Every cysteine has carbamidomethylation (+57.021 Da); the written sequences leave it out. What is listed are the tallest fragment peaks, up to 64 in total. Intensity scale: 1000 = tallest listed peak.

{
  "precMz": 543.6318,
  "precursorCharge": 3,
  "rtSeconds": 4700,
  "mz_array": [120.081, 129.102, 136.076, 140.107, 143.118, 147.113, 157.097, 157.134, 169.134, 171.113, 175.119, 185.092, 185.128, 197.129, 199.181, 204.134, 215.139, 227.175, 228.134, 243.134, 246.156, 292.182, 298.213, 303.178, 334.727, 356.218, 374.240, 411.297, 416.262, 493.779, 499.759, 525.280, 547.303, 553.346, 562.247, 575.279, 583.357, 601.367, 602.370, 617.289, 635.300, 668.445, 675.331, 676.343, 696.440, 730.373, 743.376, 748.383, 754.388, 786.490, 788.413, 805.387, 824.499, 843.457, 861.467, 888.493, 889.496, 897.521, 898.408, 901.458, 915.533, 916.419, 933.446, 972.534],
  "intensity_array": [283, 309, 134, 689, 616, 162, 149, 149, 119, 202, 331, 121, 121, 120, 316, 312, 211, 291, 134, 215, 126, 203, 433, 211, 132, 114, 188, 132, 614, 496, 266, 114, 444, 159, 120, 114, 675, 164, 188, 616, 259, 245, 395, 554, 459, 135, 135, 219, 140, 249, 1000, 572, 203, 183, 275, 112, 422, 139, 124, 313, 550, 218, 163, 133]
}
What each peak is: 175.119: y1 | 292.182: b4^2+ | 303.178: y2 | 416.262: y3 | 547.303: y4 | 583.357: b4 | 668.445: a5 | 676.343: y5 | 696.440: b5 | 805.387: y6 | 824.499: b6 | 916.419: y7-17 | 933.446: y7
Putative peptide: LREK[+56.0262]LQEEMLQR - 0.90
Molecular formula: C69H121N21O22S; Mass error: +1.2 ppm; Explained intensity: 28%; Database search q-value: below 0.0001; From protein: Vimentin (VIM, P08670); Location: 185-196; Organism: Homo sapiens

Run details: Organisms in this study: Escherichia coli and Homo sapiens. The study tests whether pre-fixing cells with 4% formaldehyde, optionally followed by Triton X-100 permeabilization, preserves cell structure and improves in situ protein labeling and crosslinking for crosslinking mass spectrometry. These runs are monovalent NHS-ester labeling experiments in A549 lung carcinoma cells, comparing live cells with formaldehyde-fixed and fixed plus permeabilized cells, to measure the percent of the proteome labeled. Sample conditions: strain: A549; material: cells; treatment: no fixation; dose: 1 mM labeling reagent; time: 30 min labeling; medium: Ham's F-12K with 10% FBS. Enzyme: trypsin. Instrument: Orbitrap Eclipse; fragmentation: HCD.